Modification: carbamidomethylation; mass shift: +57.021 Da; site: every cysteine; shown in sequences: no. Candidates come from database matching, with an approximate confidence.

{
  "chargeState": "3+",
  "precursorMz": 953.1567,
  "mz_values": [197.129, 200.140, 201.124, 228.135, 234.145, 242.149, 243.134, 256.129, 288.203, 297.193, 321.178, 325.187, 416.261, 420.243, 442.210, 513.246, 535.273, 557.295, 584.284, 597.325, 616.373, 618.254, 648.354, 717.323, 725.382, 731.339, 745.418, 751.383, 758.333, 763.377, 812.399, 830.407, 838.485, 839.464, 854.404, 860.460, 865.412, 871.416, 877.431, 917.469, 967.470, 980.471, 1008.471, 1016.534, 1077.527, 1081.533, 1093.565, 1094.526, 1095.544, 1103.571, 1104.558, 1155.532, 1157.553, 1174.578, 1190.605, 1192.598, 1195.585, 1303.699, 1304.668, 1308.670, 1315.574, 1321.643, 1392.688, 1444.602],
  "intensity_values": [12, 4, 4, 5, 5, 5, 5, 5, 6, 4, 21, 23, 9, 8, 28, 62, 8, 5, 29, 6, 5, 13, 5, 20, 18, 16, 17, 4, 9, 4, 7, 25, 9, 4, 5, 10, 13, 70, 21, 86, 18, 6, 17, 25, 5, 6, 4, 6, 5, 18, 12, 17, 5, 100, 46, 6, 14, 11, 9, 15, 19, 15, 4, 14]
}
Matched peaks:
m/z 288.203: y2 +LR
m/z 416.261: y3 +Q
m/z 616.373: y5 +TV
m/z 745.418: y6 +E
m/z 917.469: y8 +GD
m/z 1016.534: y9 +V
m/z 1103.571: y10 +S
m/z 1190.605: y11 +S
m/z 1303.699: y12 +L
m/z 618.254: b5
m/z 717.323: b6 +V
m/z 830.407: b7 +L
m/z 812.399: b7-18
m/z 1093.565: b10-18
m/z 597.325: internal PALSDL
Suggested sequence: VCTQEVLPALSDLQLSSVGDETVQLR [99%]
Chemical formula: C121H205N33O44S
Error: -2.0 ppm
Cleavages seen: 12 of 25
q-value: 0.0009
Taxon: Danio rerio
Order not fixed by the main ion series: V1-E5, P8-Q14, G19-D20, T22-V23, L25-R26

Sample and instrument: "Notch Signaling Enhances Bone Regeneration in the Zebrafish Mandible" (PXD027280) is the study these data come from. Source species: Danio rerio. Recorded for this sample: material: regenerating mandible tissue. Proteolysis: trypsin. Acquisition instrument: Q Exactive HF. The software merged each recognised isotope cluster into one peak at charge 1.